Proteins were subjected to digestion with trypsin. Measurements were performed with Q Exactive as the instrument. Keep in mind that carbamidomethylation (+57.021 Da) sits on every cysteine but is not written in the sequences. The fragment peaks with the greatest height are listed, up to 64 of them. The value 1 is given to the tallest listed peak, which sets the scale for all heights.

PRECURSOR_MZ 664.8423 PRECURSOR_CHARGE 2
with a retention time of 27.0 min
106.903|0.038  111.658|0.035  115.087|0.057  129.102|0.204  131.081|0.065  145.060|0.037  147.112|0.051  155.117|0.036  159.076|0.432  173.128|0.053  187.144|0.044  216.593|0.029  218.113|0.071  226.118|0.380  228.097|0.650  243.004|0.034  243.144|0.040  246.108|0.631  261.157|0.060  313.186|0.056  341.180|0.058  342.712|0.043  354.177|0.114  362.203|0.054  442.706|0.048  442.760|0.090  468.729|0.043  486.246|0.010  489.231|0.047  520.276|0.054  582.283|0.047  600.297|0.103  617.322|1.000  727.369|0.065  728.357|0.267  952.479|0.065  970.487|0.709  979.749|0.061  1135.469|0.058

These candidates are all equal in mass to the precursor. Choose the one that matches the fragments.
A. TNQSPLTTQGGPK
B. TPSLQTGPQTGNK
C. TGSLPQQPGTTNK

C, which is TGSLPQQPGTTNK.

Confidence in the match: 0.99
Peaks accounted for:
m/z 617.322: y6
m/z 970.487: y9
m/z 228.097: b3-H2O
m/z 246.108: b3
m/z 159.076: b2
m/z 226.118: int PQ
m/z 728.357: y7-NH3
m/z 129.102: y1-H2O
m/z 354.177: int PQQ
m/z 600.297: y6-NH3
m/z 218.113: a3
m/z 131.081: a2
m/z 727.369: y7-H2O
m/z 952.479: y9-H2O
m/z 261.157: y2
m/z 341.180: b4-H2O
m/z 520.276: y5
m/z 362.203: y3
m/z 147.112: y1
m/z 243.144: y2-H2O
m/z 145.060: int GS